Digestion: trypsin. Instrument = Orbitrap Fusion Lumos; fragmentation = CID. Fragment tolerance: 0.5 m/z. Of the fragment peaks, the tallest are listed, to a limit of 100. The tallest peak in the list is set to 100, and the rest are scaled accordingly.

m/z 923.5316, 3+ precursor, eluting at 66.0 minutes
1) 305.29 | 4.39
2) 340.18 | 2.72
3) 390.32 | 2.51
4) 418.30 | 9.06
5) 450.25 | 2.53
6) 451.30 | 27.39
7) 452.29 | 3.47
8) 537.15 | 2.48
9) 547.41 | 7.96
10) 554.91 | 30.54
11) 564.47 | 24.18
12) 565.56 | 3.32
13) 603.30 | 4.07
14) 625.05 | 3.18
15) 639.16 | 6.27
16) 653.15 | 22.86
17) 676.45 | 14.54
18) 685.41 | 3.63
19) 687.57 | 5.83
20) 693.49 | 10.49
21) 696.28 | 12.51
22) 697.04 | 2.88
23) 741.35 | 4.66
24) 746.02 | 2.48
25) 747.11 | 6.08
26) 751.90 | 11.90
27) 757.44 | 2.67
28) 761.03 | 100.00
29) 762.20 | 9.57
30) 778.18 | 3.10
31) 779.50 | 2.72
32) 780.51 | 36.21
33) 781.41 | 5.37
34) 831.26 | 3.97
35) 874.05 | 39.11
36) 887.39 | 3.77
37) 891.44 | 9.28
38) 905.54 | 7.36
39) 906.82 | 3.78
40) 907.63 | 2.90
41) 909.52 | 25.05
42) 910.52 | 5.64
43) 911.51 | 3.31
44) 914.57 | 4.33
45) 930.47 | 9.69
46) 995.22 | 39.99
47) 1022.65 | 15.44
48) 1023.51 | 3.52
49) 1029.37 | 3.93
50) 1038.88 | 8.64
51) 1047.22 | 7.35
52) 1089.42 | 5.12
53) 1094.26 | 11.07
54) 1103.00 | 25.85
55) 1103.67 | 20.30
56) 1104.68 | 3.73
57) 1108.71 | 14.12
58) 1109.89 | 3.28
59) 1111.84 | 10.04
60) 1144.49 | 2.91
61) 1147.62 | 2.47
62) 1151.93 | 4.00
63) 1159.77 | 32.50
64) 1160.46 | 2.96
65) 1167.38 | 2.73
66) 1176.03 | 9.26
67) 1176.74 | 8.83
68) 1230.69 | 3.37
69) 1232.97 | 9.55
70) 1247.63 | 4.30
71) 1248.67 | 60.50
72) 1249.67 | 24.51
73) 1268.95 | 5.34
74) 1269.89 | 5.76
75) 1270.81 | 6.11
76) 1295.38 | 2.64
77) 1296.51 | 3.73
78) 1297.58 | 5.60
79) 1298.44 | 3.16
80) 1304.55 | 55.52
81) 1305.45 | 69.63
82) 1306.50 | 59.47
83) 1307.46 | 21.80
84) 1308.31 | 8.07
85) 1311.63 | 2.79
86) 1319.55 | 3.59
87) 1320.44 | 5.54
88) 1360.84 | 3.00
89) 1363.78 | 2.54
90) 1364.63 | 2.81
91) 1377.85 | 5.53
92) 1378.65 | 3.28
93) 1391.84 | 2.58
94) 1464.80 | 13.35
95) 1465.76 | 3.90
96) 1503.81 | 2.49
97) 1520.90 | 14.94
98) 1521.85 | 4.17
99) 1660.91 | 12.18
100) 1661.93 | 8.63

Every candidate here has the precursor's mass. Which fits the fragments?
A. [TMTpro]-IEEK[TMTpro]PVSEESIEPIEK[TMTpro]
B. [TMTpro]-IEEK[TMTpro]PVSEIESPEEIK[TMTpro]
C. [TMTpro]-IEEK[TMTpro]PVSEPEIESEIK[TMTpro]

Option C, [TMTpro]-IEEK[TMTpro]PVSEPEIESEIK[TMTpro]. In terms of matched b and y ions, the counts are 25 for A, 27 for B and 35 for C.

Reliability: firm, 99%
Annotation: 761.03 -> b_8++; 1248.67 -> y_8+; 995.22 -> b_12++; 874.05 -> b_10++; 780.51 -> y_4+; 1159.77 -> b_15++; 554.91 -> b_4++; 451.30 -> y_1+; 909.52 -> y_5+; 1249.67 -> y_8+ 13C; 564.47 -> y_2+; 653.15 -> b_6++; 1022.65 -> y_6+; 1520.90 -> b_8+; 676.45 -> b_3+ or y_3-NH3+; 1108.71 -> b_4+; 1464.80 -> y_10+; 1660.91 -> y_12+; 751.90 -> b_8-H2O++; 1094.26 -> b_14-H2O++; 693.49 -> y_3+; 1111.84 -> y_14++; 930.47 -> b_11++; 891.44 -> y_5-H2O+; 1176.03 -> y_15++; 418.30 -> b_1+; 1038.88 -> b_13++; 1661.93 -> y_12+ 13C; 1047.22 -> y_13++; 910.52 -> y_5+ 13C; 1377.85 -> y_9+; 781.41 -> y_4+ 13C; 1521.85 -> b_8+ 13C; 1465.76 -> y_10+ 13C; 1023.51 -> y_6+ 13C; 452.29 -> y_1+ 13C; 1230.69 -> y_8-H2O+; 565.56 -> y_2+ 13C; 1378.65 -> y_9+ 13C; 1109.89 -> b_4+ 13C; 625.05 -> y_8++; 1391.84 -> b_7+; 390.32 -> a_1+